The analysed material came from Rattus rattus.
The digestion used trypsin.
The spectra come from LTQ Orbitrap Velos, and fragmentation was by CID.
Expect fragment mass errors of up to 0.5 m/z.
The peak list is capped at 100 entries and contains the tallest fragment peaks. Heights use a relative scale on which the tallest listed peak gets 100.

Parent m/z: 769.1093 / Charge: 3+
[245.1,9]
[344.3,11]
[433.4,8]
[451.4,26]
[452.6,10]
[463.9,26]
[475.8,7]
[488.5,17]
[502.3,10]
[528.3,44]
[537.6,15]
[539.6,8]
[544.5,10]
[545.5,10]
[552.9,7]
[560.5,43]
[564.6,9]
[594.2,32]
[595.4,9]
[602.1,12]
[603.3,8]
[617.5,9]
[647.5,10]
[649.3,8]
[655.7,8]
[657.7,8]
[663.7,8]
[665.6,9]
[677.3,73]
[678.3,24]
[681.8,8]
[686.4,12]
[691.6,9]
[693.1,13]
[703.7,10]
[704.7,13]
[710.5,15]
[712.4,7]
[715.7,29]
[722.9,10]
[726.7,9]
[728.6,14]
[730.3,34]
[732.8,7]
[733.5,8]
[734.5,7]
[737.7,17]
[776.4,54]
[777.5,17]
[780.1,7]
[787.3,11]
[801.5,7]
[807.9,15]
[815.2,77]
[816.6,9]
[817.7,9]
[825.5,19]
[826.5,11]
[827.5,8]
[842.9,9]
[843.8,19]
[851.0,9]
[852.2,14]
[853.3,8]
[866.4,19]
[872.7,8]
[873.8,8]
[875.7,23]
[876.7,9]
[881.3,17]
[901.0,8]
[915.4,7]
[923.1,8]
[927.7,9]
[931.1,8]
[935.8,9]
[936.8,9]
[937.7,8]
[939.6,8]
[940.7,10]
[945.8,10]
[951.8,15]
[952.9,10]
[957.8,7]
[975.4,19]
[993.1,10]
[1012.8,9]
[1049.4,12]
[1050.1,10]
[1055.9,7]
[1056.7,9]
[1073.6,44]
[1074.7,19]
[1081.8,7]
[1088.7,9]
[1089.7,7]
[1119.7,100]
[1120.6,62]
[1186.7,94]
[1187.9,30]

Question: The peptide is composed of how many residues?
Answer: 17 residues.

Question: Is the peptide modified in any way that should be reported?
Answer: The answer is yes: an iTRAQ 8-plex tag on the N-terminus.

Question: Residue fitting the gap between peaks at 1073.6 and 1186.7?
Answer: Subtraction gives 113.1, which matches the residue mass of leucine or isoleucine (L/I) (113.1).

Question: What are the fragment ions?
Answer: 677.3 [y5], 776.4 [y6 +V], 1119.7 [y9 +PFV], 560.5 [y9^2], 617.5 [b3 +(+304.21)-QLA], 1073.6 [b7], 1186.7 [b8 +L], 594.2 [b8^2], 815.2 [b12^2], 528.3 [b2-H2O], 712.4 [b4-H2O], 678.3 [y5 iso1], 777.5 [y6 iso1], 1074.7 [b7 iso1], 1120.6 [y9 iso1], 1187.9 [b8 iso1]

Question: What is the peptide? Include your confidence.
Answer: {"(+304.21)-QLAILTELPFVVPFEER": "99%"}

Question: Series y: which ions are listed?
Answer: y5, y6 and y9.

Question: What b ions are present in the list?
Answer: b3, b7, b8 and b12.

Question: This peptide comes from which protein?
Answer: Ubiquitin-protein ligase E3C (Ube3c, D3ZHB7, Rattus norvegicus), residues 682 to 698 (other genes whose proteins hold it: 1).